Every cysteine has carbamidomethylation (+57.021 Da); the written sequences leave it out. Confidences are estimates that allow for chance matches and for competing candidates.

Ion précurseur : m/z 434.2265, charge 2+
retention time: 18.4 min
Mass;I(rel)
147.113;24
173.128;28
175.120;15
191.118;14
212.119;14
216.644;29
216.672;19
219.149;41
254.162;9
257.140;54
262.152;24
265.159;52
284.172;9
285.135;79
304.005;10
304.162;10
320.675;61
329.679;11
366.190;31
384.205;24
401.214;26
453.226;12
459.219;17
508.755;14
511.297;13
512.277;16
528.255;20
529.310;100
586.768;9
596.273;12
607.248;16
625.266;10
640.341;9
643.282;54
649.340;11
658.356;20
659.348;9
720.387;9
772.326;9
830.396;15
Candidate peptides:
1. FADHLHK (fairly confident)
Elemental formula: C40H58N12O10; Calculated monoisotopic mass: 866.4399 Da; Bond coverage: 4 of 6; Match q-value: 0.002; Taxon: Bos taurus; Neutral mass: 866.438 Da; Residues the ladder does not order: D3-L5
Identified fragments: y1 (147.113), a2 (191.118), y5 (649.340), y2 (284.172), y6 (720.387)

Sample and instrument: Sample species: Bos taurus. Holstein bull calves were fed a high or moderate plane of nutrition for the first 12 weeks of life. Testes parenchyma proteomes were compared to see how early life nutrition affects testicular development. Conditions of this sample: material: testes parenchyma. Cleaved with trypsin. The peptide ions were fragmented by HCD; the mass spectrometer was Q Exactive.